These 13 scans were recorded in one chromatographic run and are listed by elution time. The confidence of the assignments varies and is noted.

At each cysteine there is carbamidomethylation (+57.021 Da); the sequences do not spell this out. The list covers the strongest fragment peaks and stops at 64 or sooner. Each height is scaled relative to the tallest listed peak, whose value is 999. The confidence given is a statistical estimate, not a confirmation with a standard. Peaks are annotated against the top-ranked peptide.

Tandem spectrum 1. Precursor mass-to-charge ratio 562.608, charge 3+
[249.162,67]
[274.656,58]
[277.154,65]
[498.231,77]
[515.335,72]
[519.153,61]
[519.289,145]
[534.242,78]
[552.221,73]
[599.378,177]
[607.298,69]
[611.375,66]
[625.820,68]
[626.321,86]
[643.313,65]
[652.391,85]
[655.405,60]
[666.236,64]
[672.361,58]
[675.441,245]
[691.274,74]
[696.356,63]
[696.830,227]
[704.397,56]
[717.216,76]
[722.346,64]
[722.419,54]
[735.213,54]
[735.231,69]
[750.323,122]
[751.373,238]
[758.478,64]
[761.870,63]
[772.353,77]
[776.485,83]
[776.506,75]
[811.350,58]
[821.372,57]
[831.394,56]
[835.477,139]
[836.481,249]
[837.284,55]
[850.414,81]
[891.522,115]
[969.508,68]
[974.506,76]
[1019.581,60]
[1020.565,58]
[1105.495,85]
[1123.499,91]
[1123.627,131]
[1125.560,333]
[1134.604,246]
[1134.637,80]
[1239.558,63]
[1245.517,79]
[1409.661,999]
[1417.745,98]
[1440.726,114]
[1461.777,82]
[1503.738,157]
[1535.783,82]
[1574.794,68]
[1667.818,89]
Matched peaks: 675.441 (y6+) | 776.485 (y7+ +T) | 891.522 (y8+ +D) | 1020.565 (y9+ +Q[+0.9840]) | 1134.604 (y10+ +N) | 1409.661 (y12+ +CD) | 761.870 (y13++ +I) | 277.154 (b2+ +YI) | 552.221 (b4+ +CD) | 758.478 (y7-H2O+) | 696.830 (y12-NH3++) | 249.162 (a2+) | 519.153 (internal CDNQ[+0.9840])
Assignment: YICDNQ[+0.9840]DTISSKLK, 60%; YICDN[+0.9840]QDTISSKLK, 40%
The peaks do not settle the modification site.

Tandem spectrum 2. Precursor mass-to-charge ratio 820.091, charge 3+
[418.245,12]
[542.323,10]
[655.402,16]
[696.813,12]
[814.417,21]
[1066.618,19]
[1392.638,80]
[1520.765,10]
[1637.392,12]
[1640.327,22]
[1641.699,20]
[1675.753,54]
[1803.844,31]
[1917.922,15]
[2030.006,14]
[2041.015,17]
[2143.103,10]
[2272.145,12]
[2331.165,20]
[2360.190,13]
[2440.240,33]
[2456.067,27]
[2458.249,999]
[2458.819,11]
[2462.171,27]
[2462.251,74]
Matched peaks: 418.245 (y3+ +DRK) | 1392.638 (y11+) | 696.813 (y11++) | 1675.753 (y14+ +PAD) | 1803.844 (y15+ +K) | 2030.006 (y17+ +LI) | 2143.103 (y18+ +L) | 2272.145 (y19+ +Q[+0.9840]) | 542.323 (b5+) | 655.402 (b6+ +I) | 1066.618 (b10+) | 2041.015 (b18+) | 1520.765 (b14-H2O+) | 814.417 (precursor-NH3+++) | 2458.249 (precursor+)
Assignment: VSQ[+0.9840]LLIKPADPNCTVCKDDRK, 85%
Monoisotopic mass: 2457.2356 Da
Bonds covered: 8 of 20

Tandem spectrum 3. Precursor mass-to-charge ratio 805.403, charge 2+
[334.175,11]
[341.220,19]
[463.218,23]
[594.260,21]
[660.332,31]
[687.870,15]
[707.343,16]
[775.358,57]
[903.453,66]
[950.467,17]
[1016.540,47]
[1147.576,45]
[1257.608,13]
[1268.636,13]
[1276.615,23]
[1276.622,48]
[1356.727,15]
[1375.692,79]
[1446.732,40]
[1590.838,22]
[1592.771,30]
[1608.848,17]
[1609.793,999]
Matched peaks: 660.332 (y5+) | 775.358 (y6+ +D) | 903.453 (y7+ +K) | 1016.540 (y8+ +L) | 1147.576 (y9+ +M) | 1276.622 (y10+ +E) | 1375.692 (y11+ +V) | 1446.732 (y12+ +A) | 334.175 (b3+ +YAV) | 463.218 (b4+ +E) | 594.260 (b5+ +M) | 707.343 (b6+ +L) | 950.467 (b8+ +KD) | 1609.793 (precursor+)
Assignment: YAVEMLKDQEQ[+0.9840]VR, 50%; YAVEMLKDQ[+0.9840]EQVR, 45%
The peaks do not settle the modification site.

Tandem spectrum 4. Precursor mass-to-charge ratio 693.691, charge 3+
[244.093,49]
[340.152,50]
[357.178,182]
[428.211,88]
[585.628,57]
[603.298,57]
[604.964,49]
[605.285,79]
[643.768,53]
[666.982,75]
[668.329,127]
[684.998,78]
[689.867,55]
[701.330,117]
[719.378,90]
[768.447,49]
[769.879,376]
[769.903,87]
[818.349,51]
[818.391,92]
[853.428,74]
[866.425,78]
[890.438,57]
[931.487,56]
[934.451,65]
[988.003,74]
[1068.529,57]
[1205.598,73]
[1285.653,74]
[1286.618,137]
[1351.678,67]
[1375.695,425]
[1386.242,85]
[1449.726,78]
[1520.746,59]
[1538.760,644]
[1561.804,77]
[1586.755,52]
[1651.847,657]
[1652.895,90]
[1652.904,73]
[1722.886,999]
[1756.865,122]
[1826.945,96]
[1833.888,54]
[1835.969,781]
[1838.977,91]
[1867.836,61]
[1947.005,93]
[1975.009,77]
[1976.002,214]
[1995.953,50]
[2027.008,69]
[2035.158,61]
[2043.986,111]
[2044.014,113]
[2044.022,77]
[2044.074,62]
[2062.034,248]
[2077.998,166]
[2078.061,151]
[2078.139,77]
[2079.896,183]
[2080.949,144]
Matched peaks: 818.391 (y7+) | 931.487 (y8+ +L) | 1068.529 (y9+ +H) | 1205.598 (y10+ +H) | 603.298 (y10++) | 1375.695 (y12+ +GI) | 1538.760 (y13+ +Y) | 769.879 (y13++) | 1651.847 (y14+ +I) | 1722.886 (y15+ +A) | 1835.969 (y16+ +L) | 244.093 (b2+ +NQ[+0.9840]) | 357.178 (b3+ +L) | 428.211 (b4+ +A) | 1520.746 (y13-H2O+) | 853.428 (y15-NH3++) | 1947.005 (y17-H2O+) | 340.152 (b3-NH3+)
Assignment: NQ[+0.9840]LAIYGIHHLGDEEIQK, 85%; N[+0.9840]QLAIYGIHHLGDEEIQK, 10%
The peaks do not settle the modification site.
Monoisotopic mass: 2078.0433 Da
Bonds covered: 9 of 17

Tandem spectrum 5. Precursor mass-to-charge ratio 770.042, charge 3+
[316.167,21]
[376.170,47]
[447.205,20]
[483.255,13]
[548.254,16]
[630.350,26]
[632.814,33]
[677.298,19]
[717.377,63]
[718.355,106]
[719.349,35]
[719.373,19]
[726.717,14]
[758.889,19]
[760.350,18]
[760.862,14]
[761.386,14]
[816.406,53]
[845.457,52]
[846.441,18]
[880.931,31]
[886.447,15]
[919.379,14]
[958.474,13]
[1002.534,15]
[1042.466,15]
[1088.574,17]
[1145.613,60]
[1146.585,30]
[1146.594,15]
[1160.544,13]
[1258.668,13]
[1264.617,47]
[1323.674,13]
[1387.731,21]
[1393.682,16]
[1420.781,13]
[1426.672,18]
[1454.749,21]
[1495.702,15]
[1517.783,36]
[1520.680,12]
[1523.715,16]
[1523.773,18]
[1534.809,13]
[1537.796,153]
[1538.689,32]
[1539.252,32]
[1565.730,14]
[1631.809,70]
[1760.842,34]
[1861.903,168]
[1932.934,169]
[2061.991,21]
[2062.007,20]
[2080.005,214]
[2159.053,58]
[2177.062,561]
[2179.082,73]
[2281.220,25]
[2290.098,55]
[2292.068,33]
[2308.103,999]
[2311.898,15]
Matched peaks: 717.377 (y6+) | 845.457 (y7+ +K) | 1088.574 (y10+ +SGV) | 1145.613 (y11+ +G) | 1387.731 (y13+ +EI) | 758.889 (y14++ +Q[+0.9840]) | 1631.809 (y15+ +D) | 816.406 (y15++) | 1760.842 (y16+ +E) | 880.931 (y16++) | 1861.903 (y17+ +T) | 1932.934 (y18+ +A) | 2080.005 (y19+ +F) | 2177.062 (y20+ +P) | 376.170 (b3+ +MPF) | 447.205 (b4+ +A) | 548.254 (b5+ +T) | 677.298 (b6+ +E) | 2061.991 (y19-H2O+) | 2159.053 (y20-H2O+) | 2308.103 (precursor+) | 316.167 (internal PFA)
Assignment: MPFATEDQ[+0.9840]EIGSGVKPVMQSR, 55%; MPFATEDQEIGSGVKPVMQ[+0.9840]SR, 40%
The peaks do not settle the modification site.

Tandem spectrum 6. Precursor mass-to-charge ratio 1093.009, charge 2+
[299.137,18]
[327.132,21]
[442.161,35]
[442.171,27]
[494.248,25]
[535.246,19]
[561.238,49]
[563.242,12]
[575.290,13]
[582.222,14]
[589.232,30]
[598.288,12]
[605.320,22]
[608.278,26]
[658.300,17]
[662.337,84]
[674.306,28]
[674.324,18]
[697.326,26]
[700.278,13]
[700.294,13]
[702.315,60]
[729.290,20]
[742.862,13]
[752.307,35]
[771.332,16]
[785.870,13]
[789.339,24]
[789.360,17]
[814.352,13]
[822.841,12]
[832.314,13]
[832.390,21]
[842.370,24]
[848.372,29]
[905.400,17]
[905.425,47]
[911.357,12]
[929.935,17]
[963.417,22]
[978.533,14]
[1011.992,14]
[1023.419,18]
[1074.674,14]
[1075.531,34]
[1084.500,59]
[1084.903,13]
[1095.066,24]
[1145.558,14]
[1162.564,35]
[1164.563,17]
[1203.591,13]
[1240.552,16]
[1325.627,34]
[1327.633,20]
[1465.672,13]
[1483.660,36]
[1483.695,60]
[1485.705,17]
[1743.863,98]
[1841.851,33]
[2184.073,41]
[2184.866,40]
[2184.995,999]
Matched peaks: 605.320 (y5+) | 662.337 (y6+ +G) | 905.425 (y8+ +NQ[+0.9840]) | 1075.531 (y10+ +AV) | 1162.564 (y11+ +S) | 1325.627 (y12+ +Y) | 1483.695 (y14+ +SA) | 1743.863 (y16+ +FL) | 929.935 (y17++ +D) | 327.132 (b2+ +YY) | 442.161 (b3+ +D) | 589.232 (b4+ +F) | 702.315 (b5+ +L) | 789.339 (b6+ +S) | 1465.672 (y14-H2O+) | 1841.851 (y17-NH3+) | 771.332 (b6-H2O+) | 842.370 (b7-H2O+) | 299.137 (a2+) | 561.238 (a4+) | 674.324 (a5+) | 1084.500 (precursor-NH3++) | 2184.995 (precursor+)
Assignment: YYDFLSAYSAVNQ[+0.9840]GHSHPK, 75%; YYDFLSAYSAVN[+0.9840]QGHSHPK, 20%
The peaks do not settle the modification site.

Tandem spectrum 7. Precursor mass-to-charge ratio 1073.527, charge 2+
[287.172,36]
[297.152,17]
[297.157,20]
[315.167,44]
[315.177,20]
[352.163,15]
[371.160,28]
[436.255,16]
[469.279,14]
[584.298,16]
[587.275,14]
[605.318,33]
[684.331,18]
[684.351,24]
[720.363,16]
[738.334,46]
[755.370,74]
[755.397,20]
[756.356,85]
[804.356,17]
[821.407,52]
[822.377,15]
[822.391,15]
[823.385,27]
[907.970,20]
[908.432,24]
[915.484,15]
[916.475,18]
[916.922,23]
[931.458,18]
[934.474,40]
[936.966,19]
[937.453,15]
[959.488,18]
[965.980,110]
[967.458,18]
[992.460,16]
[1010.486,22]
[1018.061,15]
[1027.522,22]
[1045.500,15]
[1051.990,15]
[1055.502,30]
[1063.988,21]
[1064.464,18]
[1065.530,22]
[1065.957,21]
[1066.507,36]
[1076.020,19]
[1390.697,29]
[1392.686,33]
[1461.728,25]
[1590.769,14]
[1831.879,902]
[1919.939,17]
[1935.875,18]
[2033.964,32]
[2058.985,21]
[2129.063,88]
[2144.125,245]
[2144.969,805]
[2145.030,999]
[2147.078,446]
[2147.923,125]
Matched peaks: 720.363 (y7+) | 821.407 (y8+ +T) | 1065.530 (y10+ +MI) | 1390.697 (y13+ +PDL) | 1461.728 (y14+ +A) | 1590.769 (y15+ +Q[+0.9840]) | 1831.879 (y18+ +PGS) | 965.980 (y19++ +V) | 315.167 (b3+ +NTV) | 756.356 (b8+) | 916.475 (y9-H2O+) | 297.157 (b3-H2O+) | 738.334 (b8-H2O+) | 287.172 (a3+) | 371.160 (internal PGSQ[+0.9840])
Assignment: NTVPGSQ[+0.9840]APDLMITDSNGSIK, 95%
Monoisotopic mass: 2145.0260 Da
Bonds covered: 8 of 20

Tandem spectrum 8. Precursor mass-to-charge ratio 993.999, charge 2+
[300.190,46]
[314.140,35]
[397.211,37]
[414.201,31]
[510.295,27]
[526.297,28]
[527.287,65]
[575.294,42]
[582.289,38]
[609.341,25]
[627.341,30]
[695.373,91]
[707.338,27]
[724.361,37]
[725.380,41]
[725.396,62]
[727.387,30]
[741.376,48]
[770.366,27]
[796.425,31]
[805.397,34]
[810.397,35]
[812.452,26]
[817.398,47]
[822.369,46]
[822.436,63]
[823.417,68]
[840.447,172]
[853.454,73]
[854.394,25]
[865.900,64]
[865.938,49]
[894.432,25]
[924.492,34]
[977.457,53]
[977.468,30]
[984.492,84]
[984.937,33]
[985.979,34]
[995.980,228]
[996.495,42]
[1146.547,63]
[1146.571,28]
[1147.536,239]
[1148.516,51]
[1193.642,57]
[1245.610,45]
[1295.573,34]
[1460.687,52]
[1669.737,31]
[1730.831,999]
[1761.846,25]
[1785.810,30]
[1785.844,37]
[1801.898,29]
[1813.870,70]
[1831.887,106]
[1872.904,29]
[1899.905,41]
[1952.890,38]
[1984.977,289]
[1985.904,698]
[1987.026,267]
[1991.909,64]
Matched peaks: 707.338 (y6+) | 822.369 (y7+ +D) | 1146.547 (y10+ +PNI) | 1245.610 (y11+ +V) | 1460.687 (y13+ +TN) | 526.297 (b5+) | 627.341 (b6+ +T) | 741.376 (b7+ +N) | 840.447 (b8+ +V) | 609.341 (b6-H2O+) | 724.361 (b7-NH3+) | 822.436 (b8-H2O+) | 823.417 (b8-NH3+) | 984.492 (precursor-H2O++)
Assignment: ANQVITNVPNIDMNSDLK at M+1, 80%; ANQVITNVPN[+0.9840]IDMNSDLK, 10%
Either deamidation, or the instrument picked a heavier isotope.

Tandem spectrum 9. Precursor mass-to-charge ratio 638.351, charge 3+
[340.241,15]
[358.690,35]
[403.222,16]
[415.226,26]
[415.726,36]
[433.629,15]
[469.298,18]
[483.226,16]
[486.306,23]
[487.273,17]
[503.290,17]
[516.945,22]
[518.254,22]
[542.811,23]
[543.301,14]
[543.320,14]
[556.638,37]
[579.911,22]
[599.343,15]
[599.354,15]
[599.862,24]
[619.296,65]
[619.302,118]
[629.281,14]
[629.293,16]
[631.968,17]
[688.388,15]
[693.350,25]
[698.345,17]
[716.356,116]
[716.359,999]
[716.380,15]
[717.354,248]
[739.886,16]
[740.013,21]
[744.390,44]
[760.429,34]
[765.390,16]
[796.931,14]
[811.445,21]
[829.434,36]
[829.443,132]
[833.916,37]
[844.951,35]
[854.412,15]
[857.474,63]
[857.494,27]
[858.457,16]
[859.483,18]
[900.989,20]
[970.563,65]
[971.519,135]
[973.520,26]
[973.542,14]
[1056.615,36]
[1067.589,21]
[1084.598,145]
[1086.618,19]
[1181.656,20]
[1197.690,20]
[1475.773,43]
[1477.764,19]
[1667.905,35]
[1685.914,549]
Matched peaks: 518.254 (y4+) | 619.302 (y5+ +T) | 716.356 (y6+ +P) | 829.443 (y7+ +L) | 415.226 (y7++) | 1475.773 (y12+) | 1685.914 (y14+ +PI) | 971.519 (b8+) | 1084.598 (b9+ +I) | 542.811 (b9++) | 1197.690 (b10+ +L) | 599.343 (b10++) | 698.345 (y6-H2O+) | 811.445 (y7-H2O+) | 1667.905 (y14-H2O+) | 1067.589 (b9-NH3+) | 1056.615 (a9+) | 486.306 (internal PIKF) | 744.390 (internal PIKFQ[+0.9840]E)
Assignment: INPIKFQ[+0.9840]EILPTDIDR, 75%

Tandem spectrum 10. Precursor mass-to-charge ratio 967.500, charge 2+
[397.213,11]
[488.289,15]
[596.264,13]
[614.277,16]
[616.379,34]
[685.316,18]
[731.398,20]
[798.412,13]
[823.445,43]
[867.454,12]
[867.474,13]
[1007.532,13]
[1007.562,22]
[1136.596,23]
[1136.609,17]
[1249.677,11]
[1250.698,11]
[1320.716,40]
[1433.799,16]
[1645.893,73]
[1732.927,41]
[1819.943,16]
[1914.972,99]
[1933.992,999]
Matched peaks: 488.289 (y4+) | 616.379 (y5+ +K) | 731.398 (y6+ +N[+0.9840]) | 1007.562 (y8+ +YL) | 1136.596 (y9+ +E) | 1249.677 (y10+ +I) | 1320.716 (y11+ +A) | 1433.799 (y12+ +L) | 1645.893 (y14+ +PD) | 823.445 (y14++) | 1732.927 (y15+ +S) | 1819.943 (y16+ +S) | 614.277 (b6+) | 685.316 (b7+ +A) | 798.412 (b8+ +I) | 596.264 (b6-H2O+) | 1933.992 (precursor+)
Assignment: NSSPDLAIEYLN[+0.9840]KAIER, 98%
Monoisotopic mass: 1932.9793 Da
Bonds covered: 11 of 16

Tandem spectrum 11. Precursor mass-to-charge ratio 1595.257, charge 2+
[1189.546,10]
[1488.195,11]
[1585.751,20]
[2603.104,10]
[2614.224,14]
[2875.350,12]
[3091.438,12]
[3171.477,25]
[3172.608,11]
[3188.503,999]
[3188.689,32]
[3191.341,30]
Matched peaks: 2614.224 (y24+) | 1488.195 (y27++ +TPY)
Assignment: LTTPYGTFNTQ[+0.9840]AIIYTQGASQAYDAYDSK, 15%; LTTPYGTFNTQAIIYTQ[+0.9840]GASQAYDAYDSK, 15%; LTTPYGTFNTQAIIYTQGASQ[+0.9840]AYDAYDSK, 15%; LTTPYGTFN[+0.9840]TQAIIYTQGASQAYDAYDSK, 10%
The peaks do not settle the modification site.

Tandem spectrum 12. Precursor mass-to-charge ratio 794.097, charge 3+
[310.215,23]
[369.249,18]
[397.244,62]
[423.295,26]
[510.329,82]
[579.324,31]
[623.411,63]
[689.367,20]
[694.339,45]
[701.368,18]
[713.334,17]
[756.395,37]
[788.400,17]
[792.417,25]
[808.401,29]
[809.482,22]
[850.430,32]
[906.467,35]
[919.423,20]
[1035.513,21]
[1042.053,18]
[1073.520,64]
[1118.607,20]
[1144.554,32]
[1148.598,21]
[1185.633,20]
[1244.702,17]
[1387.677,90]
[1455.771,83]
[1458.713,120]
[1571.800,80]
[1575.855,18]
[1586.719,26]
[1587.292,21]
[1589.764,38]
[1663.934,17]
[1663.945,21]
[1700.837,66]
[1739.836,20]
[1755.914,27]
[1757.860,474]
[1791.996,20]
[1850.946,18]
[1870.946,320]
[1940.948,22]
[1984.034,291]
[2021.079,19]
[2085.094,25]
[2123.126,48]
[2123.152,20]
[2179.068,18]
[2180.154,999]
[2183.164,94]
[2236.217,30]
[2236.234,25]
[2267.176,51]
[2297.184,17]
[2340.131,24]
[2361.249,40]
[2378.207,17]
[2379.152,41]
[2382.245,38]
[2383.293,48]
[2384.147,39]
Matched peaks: 579.324 (y5+) | 808.401 (y7+ +ND) | 1073.520 (y9+ +HQ) | 1144.554 (y10+ +A) | 1387.677 (y13+ +ATA) | 1458.713 (y14+ +A) | 1571.800 (y15+ +I) | 1700.837 (y16+ +Q[+0.9840]) | 1757.860 (y17+ +G) | 1870.946 (y18+ +L) | 1984.034 (y19+ +L) | 1042.053 (y20++ +V) | 2180.154 (y21+ +P) | 2267.176 (y22+ +S) | 756.395 (y22+++) | 397.244 (b4+) | 510.329 (b5+ +L) | 623.411 (b6+ +L) | 809.482 (b8+ +GQ[+0.9840]) | 919.423 (y8-NH3+) | 1739.836 (y17-H2O+) | 369.249 (a4+) | 310.215 (internal PVL) | 423.295 (internal PVLL)
Assignment: LSPVLLGQ[+0.9840]IAATAAHQNDGAYIR, 95%
Monoisotopic mass: 2379.2547 Da
Bonds covered: 14 of 22

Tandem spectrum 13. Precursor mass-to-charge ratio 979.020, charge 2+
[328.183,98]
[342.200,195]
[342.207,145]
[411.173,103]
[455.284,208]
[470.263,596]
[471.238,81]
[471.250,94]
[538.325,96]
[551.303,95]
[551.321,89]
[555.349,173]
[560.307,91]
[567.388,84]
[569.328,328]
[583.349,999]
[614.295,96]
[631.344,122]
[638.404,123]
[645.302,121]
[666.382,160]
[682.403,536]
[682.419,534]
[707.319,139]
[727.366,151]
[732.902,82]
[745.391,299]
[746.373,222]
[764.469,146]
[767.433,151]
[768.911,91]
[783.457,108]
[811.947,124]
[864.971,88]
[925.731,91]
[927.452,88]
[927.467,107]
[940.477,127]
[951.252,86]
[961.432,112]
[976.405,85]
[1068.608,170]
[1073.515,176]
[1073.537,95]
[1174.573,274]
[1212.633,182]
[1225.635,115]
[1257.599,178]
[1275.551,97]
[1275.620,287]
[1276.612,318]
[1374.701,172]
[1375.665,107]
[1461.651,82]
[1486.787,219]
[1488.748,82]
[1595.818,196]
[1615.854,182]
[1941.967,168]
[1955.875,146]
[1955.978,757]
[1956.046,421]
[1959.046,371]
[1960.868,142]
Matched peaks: 560.307 (y5+) | 631.344 (y6+ +A) | 745.391 (y7+ +N) | 1073.515 (y10+ +N[+0.9840]NV) | 1174.573 (y11+ +T) | 1275.620 (y12+ +T) | 1374.701 (y13+ +V) | 1615.854 (y15+ +QL) | 864.971 (y16++ +L) | 342.200 (b3+ +DLL) | 470.263 (b4+ +Q) | 583.349 (b5+ +L) | 682.419 (b6+ +V) | 783.457 (b7+ +T) | 1212.633 (b11+) | 727.366 (y7-H2O+) | 940.477 (y9-H2O+) | 471.238 (y9-NH3++) | 1257.599 (y12-H2O+) | 555.349 (a5+) | 1276.612 (y12+ isotope)
Assignment: DLLQLVTTN[+0.9840]NVNALENGK, 35%; DLLQLVTTNN[+0.9840]VNALENGK, 30%; DLLQLVTTNNVN[+0.9840]ALENGK, 30%
The peaks do not settle the modification site.

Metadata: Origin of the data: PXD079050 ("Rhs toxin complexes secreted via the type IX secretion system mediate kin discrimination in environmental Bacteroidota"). Sample origin: Chryseobacterium nematophagum. The sample: material: culture supernatant (secreted proteins); time: overnight culture; extract: TCA precipitation. Proteolytic enzyme: trypsin. Data were collected on timsTOF HT.